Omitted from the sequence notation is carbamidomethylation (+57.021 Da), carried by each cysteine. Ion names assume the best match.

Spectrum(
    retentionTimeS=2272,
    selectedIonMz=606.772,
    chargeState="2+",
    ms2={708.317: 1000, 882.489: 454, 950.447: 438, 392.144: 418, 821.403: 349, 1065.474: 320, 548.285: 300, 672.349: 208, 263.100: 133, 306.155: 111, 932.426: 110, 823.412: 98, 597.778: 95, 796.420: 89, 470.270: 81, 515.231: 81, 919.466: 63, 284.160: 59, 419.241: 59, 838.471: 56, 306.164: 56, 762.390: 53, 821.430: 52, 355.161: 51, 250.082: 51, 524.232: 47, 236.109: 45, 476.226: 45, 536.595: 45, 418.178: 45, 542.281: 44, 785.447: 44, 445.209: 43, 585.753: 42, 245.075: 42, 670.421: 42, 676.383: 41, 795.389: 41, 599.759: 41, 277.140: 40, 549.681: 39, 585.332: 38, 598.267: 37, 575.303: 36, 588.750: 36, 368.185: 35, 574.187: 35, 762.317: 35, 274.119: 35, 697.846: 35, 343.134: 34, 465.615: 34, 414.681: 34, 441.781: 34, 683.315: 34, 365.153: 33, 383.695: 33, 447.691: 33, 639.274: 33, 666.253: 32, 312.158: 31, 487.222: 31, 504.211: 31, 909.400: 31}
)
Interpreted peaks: DE internal at 245.075 | b2 at 263.100 | IC internal at 274.119 | y2 at 306.155 | b3 at 392.144 | y3 at 419.241 | b4-H2O at 487.222 | y8-H2O^2 at 524.232 | y4 at 548.285 | p-H2O^2 at 597.778 | p-NH3^2 at 598.267 | y5 at 708.317 | y6 at 821.403 | y7-H2O at 932.426 | y7 at 950.447 | y8 at 1065.474
Peptide matches:
* FDEICEIMR (very high)
Monoisotopic mass: 1211.5315 Da; Intensity explained: 56%; Bond coverage: 7 of 8; Protein: Phosphomethylpyrimidine synthase (thiC, B8GX84); Species: Caulobacter vibrioides; Observed mass: 1211.529 Da

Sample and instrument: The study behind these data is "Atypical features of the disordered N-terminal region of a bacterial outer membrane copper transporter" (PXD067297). The origin of the sample is Caulobacter vibrioides NA1000. Sample details: strain: NA1000; medium: PYE. Digested with trypsin. Acquisition was done on timsTOF Pro.